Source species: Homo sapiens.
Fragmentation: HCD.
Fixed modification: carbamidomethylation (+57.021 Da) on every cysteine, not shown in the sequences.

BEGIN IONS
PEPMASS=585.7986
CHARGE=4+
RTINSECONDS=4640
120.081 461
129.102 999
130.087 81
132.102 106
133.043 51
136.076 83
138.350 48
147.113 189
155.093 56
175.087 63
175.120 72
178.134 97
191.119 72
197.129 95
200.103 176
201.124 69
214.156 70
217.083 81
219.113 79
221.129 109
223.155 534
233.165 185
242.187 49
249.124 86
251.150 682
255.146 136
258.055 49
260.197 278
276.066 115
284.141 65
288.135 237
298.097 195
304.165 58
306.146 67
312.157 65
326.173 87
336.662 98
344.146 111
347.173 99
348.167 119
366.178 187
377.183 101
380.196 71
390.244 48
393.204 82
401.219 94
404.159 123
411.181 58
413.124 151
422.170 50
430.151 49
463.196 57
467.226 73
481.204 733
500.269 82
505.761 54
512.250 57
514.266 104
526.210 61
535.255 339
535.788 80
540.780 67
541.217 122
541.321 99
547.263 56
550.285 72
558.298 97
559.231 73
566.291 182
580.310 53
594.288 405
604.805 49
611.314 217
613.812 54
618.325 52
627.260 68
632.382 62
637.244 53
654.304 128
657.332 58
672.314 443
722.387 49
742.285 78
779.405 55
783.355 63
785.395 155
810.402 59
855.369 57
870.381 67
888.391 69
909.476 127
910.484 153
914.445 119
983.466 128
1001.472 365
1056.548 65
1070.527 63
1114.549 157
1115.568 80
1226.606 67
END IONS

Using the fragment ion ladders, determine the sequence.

The precursor is at m/z 585.7986, its charge is 4+, and its neutral mass is 2339.165 Da.

y ions read from the C-terminal end; the starting point is water plus a proton (19.018):
y1 132.102: +113.084 = L/I
y2 260.197: +128.095 = K
y4 535.255: +275.058 = tentatively C(+57.02) + D, order unknown
y5 672.314: +137.059 = H
y6 785.395: +113.081 = L/I
y7 914.445: +129.050 = E
y8 1001.472: +87.027 = S
y9 1114.549: +113.077 = L/I
Delta mass, final y ion to intact peptide (MH+): 1225.62 = a gap, not read here

b-ion series, N-terminus onward, starting at 1.007 (a proton):
b2 251.150: +250.143 = tentatively H + L/I, order unknown
b3 366.178: +115.028 = D
b4 481.204: +115.026 = D
b5 594.288: +113.084 = L/I
b6 722.387: +128.099 = K
b7 779.405: +57.018 = G

Joining the ladders at b 779.405 and y 1114.549: 447.23 = a gap, not read here

Putting the steps together: (250.143 Da)DDLKG(447.23 Da)LSELH(275.058 Da)KL. This is not a full sequence. Each L may be isoleucine.

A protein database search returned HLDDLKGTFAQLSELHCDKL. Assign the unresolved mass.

The gap of 250.143 is HL, calculated 250.143.
The gap of 447.23 is TFAQ, calculated 447.212.
The gap of 275.058 is C[+57.0215]D, calculated 275.058.
Peptide mass: 2339.158 Da (calculated).

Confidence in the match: near certain
Labelled peaks:
* 481.20 = b4+
* 251.15 = b2+
* 223.16 = a2+
* 120.08 = immonium F
* 672.31 = y5+
* 594.29 = b5+
* 1001.47 = y8+
* 535.26 = y4+
* 260.20 = y2+
* 288.14 = int GTF-H2O
* 298.10 = int HC
* 366.18 = b3+
* 566.29 = a5+
* 200.10 = int AQ
* 1114.55 = y9+
* 785.40 = y6+
* 413.12 = int HCD
* 654.30 = y5-H2O+
* 404.16 = int CDK
* 541.22 = int HCDK
* 914.45 = y7+
* 348.17 = b3-H2O+
* 276.07 = int CD
* 344.15 = int LDD
* 221.13 = int TF-CO
* 132.10 = y1+
* 514.27 = b9++
* 377.18 = int GTFA
* 347.17 = int FAQ
* 336.66 = y5++
* 249.12 = int TF
* 393.20 = y6++
* 217.08 = int SE
* 219.11 = int FA
* 467.23 = int SELH
* 191.12 = int FA-CO
* 380.20 = int ELH
* 201.12 = int LS
* 306.15 = int GTF
* 540.78 = b10-H2O++
* 526.21 = int LHCD
* 411.18 = int LHC
* 657.33 = y11++
* 463.20 = b4-H2O+
* 779.41 = b7+
* 613.81 = b11++
* 133.04 = immonium C(cam)
* 604.81 = b11-H2O++
* 722.39 = b6+
* 242.19 = y2-H2O+